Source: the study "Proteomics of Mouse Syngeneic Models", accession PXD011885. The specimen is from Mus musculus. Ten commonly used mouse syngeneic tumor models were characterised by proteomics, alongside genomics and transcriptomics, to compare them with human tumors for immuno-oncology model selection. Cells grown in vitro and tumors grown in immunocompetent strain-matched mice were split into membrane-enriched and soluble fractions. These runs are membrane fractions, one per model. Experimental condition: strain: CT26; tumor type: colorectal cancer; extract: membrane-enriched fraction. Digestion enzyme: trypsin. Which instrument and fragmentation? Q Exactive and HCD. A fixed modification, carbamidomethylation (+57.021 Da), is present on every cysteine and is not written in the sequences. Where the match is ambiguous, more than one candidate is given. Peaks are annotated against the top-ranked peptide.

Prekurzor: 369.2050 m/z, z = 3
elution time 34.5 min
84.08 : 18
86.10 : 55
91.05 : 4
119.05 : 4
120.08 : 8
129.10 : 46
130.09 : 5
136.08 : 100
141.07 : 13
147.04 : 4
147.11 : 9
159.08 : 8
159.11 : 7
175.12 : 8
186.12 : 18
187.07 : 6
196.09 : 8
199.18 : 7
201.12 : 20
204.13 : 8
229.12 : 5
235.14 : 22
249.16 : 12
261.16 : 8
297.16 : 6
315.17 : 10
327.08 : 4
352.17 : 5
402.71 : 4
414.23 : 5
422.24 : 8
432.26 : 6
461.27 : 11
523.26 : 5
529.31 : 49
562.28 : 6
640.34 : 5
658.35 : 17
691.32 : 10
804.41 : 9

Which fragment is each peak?
immonium K-NH3 = 84.08 | immonium L/I = 86.10 | immonium Y = 136.08 | y1 = 175.12 | internal GK = 186.12 | a2 = 235.14 | internal GKE-H2O = 297.16 | internal GKE = 315.17 | internal VGKE = 414.23 | y8++ = 422.24 | y4 = 432.26 | y5 = 529.31 | y6-H2O = 640.34 | y6 = 658.35

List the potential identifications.
  YVGKEPSGLR	very high

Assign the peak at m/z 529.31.
At m/z 529.31 the ion is y5, which denotes the last 5 residues (PSGLR), charge 1+.

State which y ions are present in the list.
y1, y4, y5, y6 and y8.

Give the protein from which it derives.
Glutaminase kidney isoform, mitochondrial (Gls, D3Z7P3), residues 313 to 322.

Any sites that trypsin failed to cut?
Cleavage was missed after K4, for a total of 1.